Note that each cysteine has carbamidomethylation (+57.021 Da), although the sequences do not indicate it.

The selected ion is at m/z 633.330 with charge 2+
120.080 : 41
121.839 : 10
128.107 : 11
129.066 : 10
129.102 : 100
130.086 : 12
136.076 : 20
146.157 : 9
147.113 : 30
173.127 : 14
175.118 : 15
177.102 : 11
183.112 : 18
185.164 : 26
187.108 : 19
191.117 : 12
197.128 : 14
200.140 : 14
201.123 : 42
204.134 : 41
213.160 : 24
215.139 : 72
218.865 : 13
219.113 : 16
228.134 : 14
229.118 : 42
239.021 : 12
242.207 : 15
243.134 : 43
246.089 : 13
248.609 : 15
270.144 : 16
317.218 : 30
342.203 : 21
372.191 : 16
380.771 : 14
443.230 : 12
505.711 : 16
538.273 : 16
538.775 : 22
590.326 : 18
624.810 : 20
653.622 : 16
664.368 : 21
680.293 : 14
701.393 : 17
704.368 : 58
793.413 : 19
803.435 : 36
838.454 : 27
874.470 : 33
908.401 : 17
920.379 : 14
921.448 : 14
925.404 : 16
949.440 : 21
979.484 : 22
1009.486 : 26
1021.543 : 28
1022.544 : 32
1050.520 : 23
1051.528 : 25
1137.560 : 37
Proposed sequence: KSAWEFAELGK
Confidence: 99%
Modified residues: none; Molecular formula: C59H88N14O17; Intensity explained: 33%; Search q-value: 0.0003; Species: Flavobacterium johnsoniae; Neutral mass: 1264.645 Da; Residues the ladder does not order: F6-E8
Annotated peaks:
- imm F, 120.08
- y1-H2O, 129.10
- y1-NH3, 130.09
- y1, 147.11
- y2-NH3, 187.11
- y2, 204.13
- b3-NH3, 270.14
- y3, 317.22
- prec-NH3++, 624.81
- y6, 664.37
- y7, 793.41
- a8, 921.45
- b8, 949.44
- y8, 979.48
- y9, 1050.52
- y9 isotope, 1051.53
- y10, 1137.56

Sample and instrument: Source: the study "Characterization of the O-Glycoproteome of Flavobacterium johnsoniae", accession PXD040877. The sample originates from Flavobacterium johnsoniae UW101. The enzyme used for digestion was trypsin. Instrument used: Orbitrap Fusion Lumos.